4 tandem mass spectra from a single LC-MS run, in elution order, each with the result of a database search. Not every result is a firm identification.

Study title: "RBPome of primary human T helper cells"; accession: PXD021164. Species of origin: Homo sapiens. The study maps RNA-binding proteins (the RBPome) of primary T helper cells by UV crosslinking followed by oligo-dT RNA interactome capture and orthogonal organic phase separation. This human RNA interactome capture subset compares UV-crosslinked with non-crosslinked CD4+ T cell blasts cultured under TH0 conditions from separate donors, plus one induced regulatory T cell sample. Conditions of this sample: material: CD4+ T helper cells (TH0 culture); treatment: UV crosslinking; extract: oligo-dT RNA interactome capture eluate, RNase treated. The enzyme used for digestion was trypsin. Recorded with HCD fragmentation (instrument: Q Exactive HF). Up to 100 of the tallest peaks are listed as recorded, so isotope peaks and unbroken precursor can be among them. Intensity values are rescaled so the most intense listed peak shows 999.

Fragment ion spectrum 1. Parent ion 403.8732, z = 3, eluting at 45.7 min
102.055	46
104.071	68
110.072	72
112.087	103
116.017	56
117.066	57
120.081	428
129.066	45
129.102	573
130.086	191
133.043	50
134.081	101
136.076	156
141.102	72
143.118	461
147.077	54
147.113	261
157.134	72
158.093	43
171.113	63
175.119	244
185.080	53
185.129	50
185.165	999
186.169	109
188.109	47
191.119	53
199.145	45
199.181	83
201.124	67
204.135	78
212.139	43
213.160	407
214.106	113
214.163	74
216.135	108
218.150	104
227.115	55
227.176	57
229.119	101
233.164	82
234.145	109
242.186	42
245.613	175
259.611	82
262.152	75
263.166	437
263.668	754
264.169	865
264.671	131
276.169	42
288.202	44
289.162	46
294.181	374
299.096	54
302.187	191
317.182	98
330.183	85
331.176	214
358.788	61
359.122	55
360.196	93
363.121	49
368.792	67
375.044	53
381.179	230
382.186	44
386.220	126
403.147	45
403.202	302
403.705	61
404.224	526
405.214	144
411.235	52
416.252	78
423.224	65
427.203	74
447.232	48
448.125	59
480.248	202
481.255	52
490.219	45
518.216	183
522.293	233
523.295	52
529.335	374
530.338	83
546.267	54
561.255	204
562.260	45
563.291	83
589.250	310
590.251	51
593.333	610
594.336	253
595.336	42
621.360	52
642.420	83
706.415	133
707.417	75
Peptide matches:
  [Carbamidomethyl]-SRGC[Carbamidomethyl]AVVEFK (confidence 0.50)
Peaks accounted for:
| m/z | ion |
|---|---|
| 102.055 | E immonium |
| 112.087 | R-NH3 immonium |
| 117.066 | a1 |
| 120.081 | F immonium |
| 129.102 | y1-H2O |
| 130.086 | y1-NH3 |
| 133.043 | C(cam) immonium |
| 147.113 | y1 |
| 259.611 | b4^2+ |
| 276.169 | y2-H2O |
| 294.181 | y2 |
| 405.214 | y3-H2O |
| 423.224 | y3 |
| 490.219 | a4 |
| 518.216 | b4 |
| 522.293 | y4 |
| 523.295 | y4 iso1 |
| 561.255 | a5 |
| 562.260 | a5 iso1 |
| 589.250 | b5 |
| 590.251 | b5 iso1 |
| 621.360 | y5 |

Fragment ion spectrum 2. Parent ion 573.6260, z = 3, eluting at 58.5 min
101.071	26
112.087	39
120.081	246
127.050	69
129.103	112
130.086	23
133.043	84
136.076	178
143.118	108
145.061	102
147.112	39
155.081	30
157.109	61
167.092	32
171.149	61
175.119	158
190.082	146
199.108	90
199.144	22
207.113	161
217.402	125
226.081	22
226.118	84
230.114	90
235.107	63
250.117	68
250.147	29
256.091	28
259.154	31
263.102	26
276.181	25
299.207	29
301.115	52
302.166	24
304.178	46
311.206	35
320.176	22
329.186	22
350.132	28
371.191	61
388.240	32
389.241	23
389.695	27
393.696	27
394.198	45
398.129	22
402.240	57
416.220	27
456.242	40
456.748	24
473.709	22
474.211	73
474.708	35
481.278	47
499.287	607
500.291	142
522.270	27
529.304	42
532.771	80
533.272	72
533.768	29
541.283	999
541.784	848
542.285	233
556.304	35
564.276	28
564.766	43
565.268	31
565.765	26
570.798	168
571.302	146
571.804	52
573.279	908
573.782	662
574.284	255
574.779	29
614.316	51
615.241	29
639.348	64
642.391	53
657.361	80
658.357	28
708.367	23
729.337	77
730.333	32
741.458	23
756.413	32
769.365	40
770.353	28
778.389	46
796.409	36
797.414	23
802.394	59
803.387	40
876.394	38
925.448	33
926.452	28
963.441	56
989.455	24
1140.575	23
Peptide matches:
  LKGE[Carbamidomethyl]ATVSFDDPPSAK (confidence 0.45)
  [Carbamidomethyl]-LKGEATVSFDDPPSAK (confidence 0.15)
  LK[Carbamidomethyl]GEATVSFDDPPSAK (confidence 0.10)
Peaks accounted for (best match):
| m/z | ion |
|---|---|
| 120.081 | F immonium |
| 129.103 | y1-H2O |
| 130.086 | y1-NH3 |
| 147.112 | y1 |
| 250.147 | y5^2+ |
| 299.207 | b3 |
| 320.176 | b6-H2O^2+ |
| 329.186 | b6^2+ |
| 350.132 | internal SFD |
| 402.240 | y4 |
| 473.709 | y9-NH3^2+ |
| 481.278 | y5-H2O |
| 499.287 | y5 |
| 500.291 | y5 iso1 |
| 556.304 | b5 |
| 614.316 | y6 |
| 639.348 | b6-H2O |
| 657.361 | b6 |
| 729.337 | y7 |
| 756.413 | b7 |
| 803.387 | y15^2+ |
| 876.394 | y8 |
| 963.441 | y9 |

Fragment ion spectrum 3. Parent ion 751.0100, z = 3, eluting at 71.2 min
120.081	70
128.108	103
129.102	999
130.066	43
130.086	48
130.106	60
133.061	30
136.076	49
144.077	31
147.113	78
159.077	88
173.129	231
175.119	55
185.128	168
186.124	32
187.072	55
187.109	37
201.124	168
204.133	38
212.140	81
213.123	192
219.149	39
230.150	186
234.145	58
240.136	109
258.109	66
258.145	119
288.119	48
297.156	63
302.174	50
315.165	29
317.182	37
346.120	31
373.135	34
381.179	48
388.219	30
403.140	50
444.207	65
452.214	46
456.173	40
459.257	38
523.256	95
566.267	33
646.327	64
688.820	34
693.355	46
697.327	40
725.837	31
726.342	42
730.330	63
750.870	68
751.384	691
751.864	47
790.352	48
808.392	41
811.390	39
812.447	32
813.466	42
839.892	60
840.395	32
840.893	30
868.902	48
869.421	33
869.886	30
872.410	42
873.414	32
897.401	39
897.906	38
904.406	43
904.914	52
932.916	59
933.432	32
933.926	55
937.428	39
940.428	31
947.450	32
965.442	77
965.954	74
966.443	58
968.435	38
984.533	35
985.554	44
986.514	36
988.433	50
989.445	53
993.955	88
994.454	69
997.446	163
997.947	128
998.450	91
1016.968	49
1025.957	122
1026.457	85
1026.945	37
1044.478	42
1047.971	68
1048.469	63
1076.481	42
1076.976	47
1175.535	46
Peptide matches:
  VTGEADVEFATH[Carbamidomethyl]EDAVAAM[Oxidation]SK (confidence 0.35)
  [Carbamidomethyl]-VTGEADVEFATHEDAVAAM[Oxidation]SK (confidence 0.15)
  VTGEADVE[Carbamidomethyl]FATHEDAVAAM[Oxidation]SK (confidence 0.15)
  VTGE[Carbamidomethyl]ADVEFATHEDAVAAM[Oxidation]SK (confidence 0.05)
Peaks accounted for (best match):
| m/z | ion |
|---|---|
| 120.081 | F immonium |
| 129.102 | y1-H2O |
| 130.086 | y1-NH3 |
| 130.106 | y1-H2O iso1 |
| 147.113 | y1 |
| 173.129 | a2 |
| 201.124 | b2 |
| 230.150 | a3 |
| 234.145 | y2 |
| 240.136 | b3-H2O |
| 258.109 | internal GEA |
| 258.145 | b3 |
| 288.119 | internal TGE |
| 317.182 | y3-CH4SO |
| 373.135 | internal GEAD |
| 381.179 | y3 |
| 388.219 | y4-CH4SO |
| 452.214 | y4 |
| 459.257 | y5-CH4SO |
| 523.256 | y5 |
| 693.355 | y7 |
| 725.837 | y13^2+ |
| 726.342 | y13^2+ iso1 |
| 790.352 | y14^2+ |
| 808.392 | y8 |
| 839.892 | y15^2+ |
| 840.395 | y15^2+ iso1 |
| 840.893 | y15^2+ iso2 |
| 897.401 | y16^2+ |
| 897.906 | y16^2+ iso1 |
| 932.916 | y17^2+ |
| 937.428 | y9 |
| 965.442 | y18-CH4SO^2+ |
| 988.433 | y18-H2O^2+ |
| 993.955 | y19-CH4SO^2+ |
| 994.454 | y19-CH4SO^2+ iso1 |
| 997.446 | y18^2+ |
| 997.947 | y18^2+ iso1 |
| 998.450 | y18^2+ iso2 |
| 1025.957 | y19^2+ |
| 1026.457 | y19^2+ iso1 |
| 1044.478 | y20-CH4SO^2+ |
| 1076.481 | y20^2+ |
| 1076.976 | y20^2+ iso1 |

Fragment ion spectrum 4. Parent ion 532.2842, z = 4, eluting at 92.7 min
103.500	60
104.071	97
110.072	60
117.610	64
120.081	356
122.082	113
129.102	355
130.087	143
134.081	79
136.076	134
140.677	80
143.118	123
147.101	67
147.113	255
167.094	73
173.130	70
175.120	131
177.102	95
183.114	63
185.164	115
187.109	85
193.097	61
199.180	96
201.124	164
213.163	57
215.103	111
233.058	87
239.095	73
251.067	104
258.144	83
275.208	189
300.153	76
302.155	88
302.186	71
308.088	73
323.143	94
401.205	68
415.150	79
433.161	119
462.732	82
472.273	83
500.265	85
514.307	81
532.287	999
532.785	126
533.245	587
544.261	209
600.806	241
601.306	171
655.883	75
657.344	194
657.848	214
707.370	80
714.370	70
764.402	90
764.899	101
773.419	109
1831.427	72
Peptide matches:
  VTEGLVDVILYH[Carbamidomethyl]QPDDKK (confidence 0.45)
  VTEGLVDVILYHQPD[Carbamidomethyl]DKK (confidence 0.15)
  VTEGLVDVILYHQPDD[Carbamidomethyl]KK (confidence 0.15)
Peaks accounted for (best match):
| m/z | ion |
|---|---|
| 110.072 | H immonium |
| 129.102 | y1-H2O |
| 130.087 | y1-NH3 |
| 136.076 | Y immonium |
| 147.113 | y1 |
| 173.130 | a2 |
| 183.114 | b2-H2O |
| 187.109 | y3-NH3^2+ |
| 201.124 | b2 |
| 275.208 | y2 |
| 401.205 | internal TEGL |
| 462.732 | y7^2+ |
| 500.265 | b5 |
| 532.287 | parent^4+ |
| 544.261 | y8^2+ |
| 600.806 | y9^2+ |
| 601.306 | y9^2+ iso1 |
| 657.344 | y10^2+ |
| 657.848 | y10^2+ iso1 |
| 714.370 | b7 |
| 764.402 | y12^2+ |
| 764.899 | y12^2+ iso1 |